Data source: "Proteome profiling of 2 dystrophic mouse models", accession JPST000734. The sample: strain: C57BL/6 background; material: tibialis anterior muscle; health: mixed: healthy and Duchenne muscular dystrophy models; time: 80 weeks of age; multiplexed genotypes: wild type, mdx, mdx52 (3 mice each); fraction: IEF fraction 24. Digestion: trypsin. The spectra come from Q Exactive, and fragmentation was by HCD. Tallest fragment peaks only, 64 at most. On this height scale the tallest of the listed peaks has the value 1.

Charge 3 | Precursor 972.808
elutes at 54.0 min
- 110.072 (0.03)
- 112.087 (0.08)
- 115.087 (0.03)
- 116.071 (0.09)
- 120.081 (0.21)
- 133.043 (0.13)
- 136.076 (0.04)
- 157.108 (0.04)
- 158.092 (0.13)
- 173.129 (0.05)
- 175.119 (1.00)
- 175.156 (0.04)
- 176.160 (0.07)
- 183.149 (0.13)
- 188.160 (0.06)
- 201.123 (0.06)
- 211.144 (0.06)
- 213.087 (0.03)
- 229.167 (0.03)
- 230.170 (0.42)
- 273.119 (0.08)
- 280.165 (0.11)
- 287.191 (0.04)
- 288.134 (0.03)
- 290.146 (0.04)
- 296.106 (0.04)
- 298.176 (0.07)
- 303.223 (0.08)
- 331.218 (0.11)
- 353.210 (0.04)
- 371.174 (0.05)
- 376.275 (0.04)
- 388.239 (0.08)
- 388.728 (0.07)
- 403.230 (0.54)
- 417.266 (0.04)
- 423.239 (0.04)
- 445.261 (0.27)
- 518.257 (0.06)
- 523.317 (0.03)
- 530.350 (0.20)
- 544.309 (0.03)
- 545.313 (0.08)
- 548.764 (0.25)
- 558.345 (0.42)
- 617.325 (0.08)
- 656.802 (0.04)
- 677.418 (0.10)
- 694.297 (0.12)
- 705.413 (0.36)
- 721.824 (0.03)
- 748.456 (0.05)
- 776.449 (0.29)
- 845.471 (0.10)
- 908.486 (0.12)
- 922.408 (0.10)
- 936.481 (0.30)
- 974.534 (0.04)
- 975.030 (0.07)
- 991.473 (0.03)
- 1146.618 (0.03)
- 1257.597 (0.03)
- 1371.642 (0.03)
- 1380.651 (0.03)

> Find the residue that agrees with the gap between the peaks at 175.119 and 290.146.
Observed 115.027, residue mass 115.027, matched to aspartate (D).

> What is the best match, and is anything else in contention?
[TMT6plex]-TGGLFAC[Carbamidomethyl]PLSLEETDC[Carbamidomethyl]YRVDIDR (prob. 0.98)

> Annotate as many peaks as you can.
immonium R-NH3	112.09
immonium F	120.08
immonium C(cam)	133.04
immonium Y	136.08
y1-H2O	157.11
y1-NH3	158.09
internal LS-CO	173.13
y1	175.12
internal PL-CO	183.15
internal LS	201.12
internal PL	211.14
intact tag	230.17
y2-NH3	273.12
internal PLS-H2O	280.17
y2	290.15
internal PLS	298.18
a1	303.22
b1	331.22
internal C[Carbamidomethyl]PL	371.17
b2	388.24
y3	403.23
a3	417.27
b3	445.26
y4	518.26
a4	530.35
y8^2	548.76
b4	558.35
y5	617.33
y10^2	656.80
a5	677.42
b5	705.41
a6	748.46
b6	776.45
a7	908.49
b7	936.48
b9	1146.62
b20^2	1257.60
b22^2	1371.64

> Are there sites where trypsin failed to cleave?
Total missed: 1 (after R18).

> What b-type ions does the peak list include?
b1, b2, b3, b4, b5, b6, b7, b9, b20 and b22.